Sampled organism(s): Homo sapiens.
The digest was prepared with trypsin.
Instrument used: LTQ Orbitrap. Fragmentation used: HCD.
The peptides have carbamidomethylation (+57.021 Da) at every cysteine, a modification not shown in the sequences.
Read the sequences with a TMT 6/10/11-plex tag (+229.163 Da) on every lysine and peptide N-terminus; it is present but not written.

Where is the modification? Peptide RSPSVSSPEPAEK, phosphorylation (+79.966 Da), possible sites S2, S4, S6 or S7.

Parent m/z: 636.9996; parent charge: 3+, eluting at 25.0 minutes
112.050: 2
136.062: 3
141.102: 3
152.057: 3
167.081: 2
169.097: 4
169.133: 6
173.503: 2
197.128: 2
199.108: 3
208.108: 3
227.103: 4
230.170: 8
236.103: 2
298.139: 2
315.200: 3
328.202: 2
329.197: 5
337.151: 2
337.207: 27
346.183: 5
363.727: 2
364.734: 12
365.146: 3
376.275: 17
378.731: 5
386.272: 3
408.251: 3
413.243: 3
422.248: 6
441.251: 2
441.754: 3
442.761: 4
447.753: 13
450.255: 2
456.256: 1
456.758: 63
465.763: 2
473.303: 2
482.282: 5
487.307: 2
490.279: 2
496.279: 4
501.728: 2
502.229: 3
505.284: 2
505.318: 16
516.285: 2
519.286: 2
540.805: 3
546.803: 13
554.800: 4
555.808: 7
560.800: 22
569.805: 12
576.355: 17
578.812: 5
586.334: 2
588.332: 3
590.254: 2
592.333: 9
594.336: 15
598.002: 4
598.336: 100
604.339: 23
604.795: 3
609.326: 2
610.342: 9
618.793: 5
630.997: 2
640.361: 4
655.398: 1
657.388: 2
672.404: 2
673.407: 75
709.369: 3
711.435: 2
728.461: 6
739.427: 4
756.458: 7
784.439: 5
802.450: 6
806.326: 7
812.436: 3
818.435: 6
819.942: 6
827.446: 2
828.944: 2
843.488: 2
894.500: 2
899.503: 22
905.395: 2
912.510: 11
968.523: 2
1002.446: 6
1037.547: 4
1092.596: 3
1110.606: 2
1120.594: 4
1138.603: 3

S7 bears the modification, and the peptide is RSPSVSS(ph)PEPAEK. Supporting ion data: b6^2+ at 422.248 and b6 at 843.488. Fit: S7, not S6. The fragment evidence, b4^2+ at 329.197, b6^2+ at 422.248 and b5 at 756.458, agrees with S7 but not with S4. A fit to b4^2+ at 329.197, b6^2+ at 422.248 and b5 at 756.458 is obtained with S7 and not with S2.

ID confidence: secure
Peak annotations:
internal PA-28 141.102
internal PA 169.097
internal PE-28 199.108
internal PE 227.103
cleaved tag 230.170
internal EPA 298.139
y4-18^2+ 328.202
b4^2+ 329.197
y4^2+ 337.207
y1 376.275
b5^2+ 378.731
b1 386.272
b6-18^2+ 413.243
b6^2+ 422.248
y6-18^2+ 441.251
y6^2+ 450.255
b7-98^2+ 456.758
b2 473.303
y2-18 487.307
b8-98^2+ 505.284
y2 505.318
b9-98^2+ 569.805
y3 576.355
p-98^3+ 604.339
b9^2+ 618.793
p-18^3+ 630.997
b4-17 640.361
y4-18 655.398
b4 657.388
y4 673.407
a5 728.461
b5-17 739.427
b5 756.458
y5-18 784.439
y5 802.450
b6 843.488
y6 899.503
b7-98 912.510
y7-98 968.523
b9-98 1138.603